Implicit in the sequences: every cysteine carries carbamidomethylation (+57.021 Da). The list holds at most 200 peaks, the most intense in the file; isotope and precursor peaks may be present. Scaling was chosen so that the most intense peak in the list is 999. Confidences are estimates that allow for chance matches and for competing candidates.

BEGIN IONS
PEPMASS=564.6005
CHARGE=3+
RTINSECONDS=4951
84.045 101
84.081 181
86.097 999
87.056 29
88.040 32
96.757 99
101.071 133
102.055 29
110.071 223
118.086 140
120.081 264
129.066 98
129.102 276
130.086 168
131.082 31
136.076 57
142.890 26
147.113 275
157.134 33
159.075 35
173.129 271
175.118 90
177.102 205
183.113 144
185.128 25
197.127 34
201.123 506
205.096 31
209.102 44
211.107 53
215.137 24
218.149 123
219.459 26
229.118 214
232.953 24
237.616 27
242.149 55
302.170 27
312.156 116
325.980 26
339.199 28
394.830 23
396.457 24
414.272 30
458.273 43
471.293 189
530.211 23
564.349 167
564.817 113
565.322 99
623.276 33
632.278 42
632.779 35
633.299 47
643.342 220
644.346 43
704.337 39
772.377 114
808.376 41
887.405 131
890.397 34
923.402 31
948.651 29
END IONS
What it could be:
#1 EVTVTGTNDAAHYADK (prob. 0.90)
Chemical formula: C71H110N20O28
Theoretical neutral mass: 1690.7798 Da
Explained intensity: 37%
Bond coverage: 6 of 15
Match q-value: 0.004
Measured neutral mass: 1690.780 Da
Order taken from the database: E1-V2, T3-V4, T5-N8, D9-A10, H12-D15
Peak labels:
ion	m/z
imm. E-H2O	84.05
imm. K-NH3	84.08
imm. N	87.06
imm. D	88.04
a1	102.06
imm. H	110.07
y1-H2O	129.10
y1-NH3	130.09
imm. Y	136.08
y1	147.11
a2	201.12
b2-H2O	211.11
b2	229.12
a3	302.17
b3-H2O	312.16
y12-H2O^2+	623.28
y12^2+	632.28
y12^2+ isotope	632.78
y5	633.30
y6	704.34
y8	890.40

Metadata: Source organism: Trichoplax sp. H2. Experimental condition: material: whole animals. For digestion, trypsin was used. Acquisition: HCD on Q Exactive.